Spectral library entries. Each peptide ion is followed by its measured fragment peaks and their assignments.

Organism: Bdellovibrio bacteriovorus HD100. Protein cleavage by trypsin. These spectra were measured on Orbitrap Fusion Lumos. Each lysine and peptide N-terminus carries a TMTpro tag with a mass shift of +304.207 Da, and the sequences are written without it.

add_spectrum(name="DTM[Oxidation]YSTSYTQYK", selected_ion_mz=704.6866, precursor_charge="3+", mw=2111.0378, msms={136.075: (39, "imm(Y)"), 223.107: 6, 226.818: 12, 230.113: (6, "TQ internal"), 325.661: 11, 334.140: 6, 334.666: 8, 345.224: 19, 362.719: 5, 416.196: 8, 420.240: (8, "b1"), 450.708: 7, 451.320: (47, "y1"), 459.713: 12, 521.288: (11, "b2"), 544.747: 6, 614.383: (57, "y2"), 668.324: (49, "b3"), 672.890: 15, 673.391: 100, 725.416: (11, "y3-NH3"), 742.440: (15, "y3"), 767.391: (7, "b4-CH4SO"), 831.386: (21, "b4"), 843.488: (13, "y4"), 918.419: (10, "b5"), 990.499: 5, 1088.490: (9, "b7-H2O"), 1106.496: (5, "b7"), 1184.642: 7, 1186.637: 5, 1187.653: 6, 1189.661: 5, 1190.652: 8, 1230.582: 5, 1247.616: 34, 1248.615: 36, 1251.625: 27, 1253.639: 14, 1254.635: 16})
Posterior probability: 99%

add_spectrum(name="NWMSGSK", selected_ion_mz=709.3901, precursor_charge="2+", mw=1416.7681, msms={226.816: 42, 226.832: 15, 230.171: 17, 284.140: 14, 298.176: 9, 305.215: (15, "whole tag"), 341.161: 10, 388.291: 8, 412.235: 7, 419.258: (25, "b1"), 451.320: (26, "y1"), 507.274: 7, 509.279: 15, 538.353: (6, "y2"), 552.369: 14, 560.831: 9, 577.344: (10, "a2"), 595.375: (13, "y3"), 605.336: (21, "b2"), 610.326: 19, 637.318: 18, 638.320: 100, 663.408: 9, 680.429: 19, 681.362: 39, 682.406: (23, "y4"), 700.879: (8, "prec-NH3++"), 736.378: (13, "b3"), 813.449: (15, "y5"), 823.412: (12, "b4"), 836.520: 17, 837.518: 24, 999.529: (10, "y6"), 1113.586: 8, 1120.657: 8, 1188.626: 10, 1256.635: 22, 1258.627: 25, 1259.644: 32, 1260.647: 40})
Posterior probability: 99%